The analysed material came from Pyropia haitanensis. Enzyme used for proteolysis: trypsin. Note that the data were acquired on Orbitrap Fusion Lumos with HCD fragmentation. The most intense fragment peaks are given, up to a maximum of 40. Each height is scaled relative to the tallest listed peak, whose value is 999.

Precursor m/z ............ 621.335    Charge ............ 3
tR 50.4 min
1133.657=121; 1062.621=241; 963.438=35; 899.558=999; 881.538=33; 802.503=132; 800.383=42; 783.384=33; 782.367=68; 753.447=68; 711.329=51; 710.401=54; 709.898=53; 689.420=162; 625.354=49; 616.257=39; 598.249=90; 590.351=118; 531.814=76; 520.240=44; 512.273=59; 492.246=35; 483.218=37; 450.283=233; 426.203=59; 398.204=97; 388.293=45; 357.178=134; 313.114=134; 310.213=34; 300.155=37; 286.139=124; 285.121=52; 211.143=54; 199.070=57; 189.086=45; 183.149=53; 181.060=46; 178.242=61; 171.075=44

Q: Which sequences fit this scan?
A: ESGGLGDLAYPLVSDLKK, confident, 99%

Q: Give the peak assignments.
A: int(PL-CO) (183.149) | a2 (189.086) | b2-H2O (199.070) | int(PL) (211.143) | int(LGD) (286.139) | int(DLA) (300.155) | int(PLV) (310.213) | b4-H2O (313.114) | int(GDLA) (357.178) | y3 (388.293) | b5-H2O (426.203) | y8++ (450.283) | b6-H2O (483.218) | int(PLVSD) (512.273) | y9++ (531.814) | y5 (590.351) | b7-H2O (598.249) | b7 (616.257) | int(PLVSDL) (625.354) | y6 (689.420) | y13++ (709.898) | y13++ iso1 (710.401) | b8-H2O (711.329) | b9-H2O (782.367) | b9 (800.383) | y7 (802.503) | y8-H2O (881.538) | y8 (899.558) | b10 (963.438) | y9 (1062.621) | y10 (1133.657)

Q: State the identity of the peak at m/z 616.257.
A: The m/z 616.257 peak is b7, meaning the first 7 residues (ESGGLGD), charge 1+.

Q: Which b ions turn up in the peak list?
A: b7, b9 and b10.

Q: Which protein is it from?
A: Putative peroxiredoxin ycf42 (ORF199, M9PQP2), residues 94 to 111.